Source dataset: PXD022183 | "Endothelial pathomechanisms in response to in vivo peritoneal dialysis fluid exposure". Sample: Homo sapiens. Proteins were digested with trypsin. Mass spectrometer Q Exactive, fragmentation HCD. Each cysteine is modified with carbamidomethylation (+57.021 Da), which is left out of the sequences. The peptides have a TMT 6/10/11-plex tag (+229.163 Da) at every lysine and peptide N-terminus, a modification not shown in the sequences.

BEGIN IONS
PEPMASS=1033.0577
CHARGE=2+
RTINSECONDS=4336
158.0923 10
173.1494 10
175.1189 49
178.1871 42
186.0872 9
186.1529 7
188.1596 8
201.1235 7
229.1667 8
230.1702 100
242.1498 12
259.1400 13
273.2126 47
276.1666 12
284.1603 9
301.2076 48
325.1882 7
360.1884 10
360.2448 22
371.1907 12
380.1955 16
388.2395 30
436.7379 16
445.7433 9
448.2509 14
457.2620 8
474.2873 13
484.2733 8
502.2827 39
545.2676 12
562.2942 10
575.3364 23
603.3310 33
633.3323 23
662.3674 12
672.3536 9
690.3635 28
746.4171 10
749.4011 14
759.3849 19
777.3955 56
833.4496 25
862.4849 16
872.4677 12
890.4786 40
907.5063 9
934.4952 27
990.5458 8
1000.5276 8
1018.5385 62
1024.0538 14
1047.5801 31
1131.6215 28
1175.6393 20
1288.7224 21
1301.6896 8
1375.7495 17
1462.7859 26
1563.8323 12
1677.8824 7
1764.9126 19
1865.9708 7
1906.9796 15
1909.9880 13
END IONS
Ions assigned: 158.0923 [y1-NH3]; 175.1189 [y1]; 186.0872 [int(AN)]; 201.1235 [int(SL)]; 230.1702 [tag ion]; 242.1498 [int(LQ)]; 259.1400 [y2-NH3]; 273.2126 [a1]; 276.1666 [y2]; 301.2076 [b1]; 360.1884 [y3-NH3]; 360.2448 [a2]; 388.2395 [b2]; 448.2509 [y4]; 474.2873 [a3]; 484.2733 [b3-H2O]; 502.2827 [b3]; 545.2676 [y5-NH3]; 562.2942 [y5]; 575.3364 [a4]; 603.3310 [b4]; 633.3323 [y6]; 662.3674 [a5]; 672.3536 [b5-H2O]; 690.3635 [b5]; 746.4171 [y7]; 749.4011 [a6]; 759.3849 [b6-H2O]; 777.3955 [b6]; 833.4496 [y8]; 862.4849 [a7]; 872.4677 [b7-H2O]; 890.4786 [b7]; 934.4952 [y9]; 990.5458 [a8]; 1000.5276 [b8-H2O]; 1018.5385 [b8]; 1024.0538 [parent-H2O^2+]; 1047.5801 [y10]; 1131.6215 [b9]; 1175.6393 [y11]; 1288.7224 [y12]; 1301.6896 [b11-H2O]; 1375.7495 [y13]; 1462.7859 [y14]; 1563.8323 [y15]; 1677.8824 [y16]; 1764.9126 [y17]
Shortlist:
1. ASNTSSLQITSIANATTR 99%
Modifications: only the fixed ones
Molecular formula: C82[13C]4H150N25[15N]O32
Calculated mass: 2064.1014 Da
Matched intensity: 85%
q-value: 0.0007
Protein's organism: Homo sapiens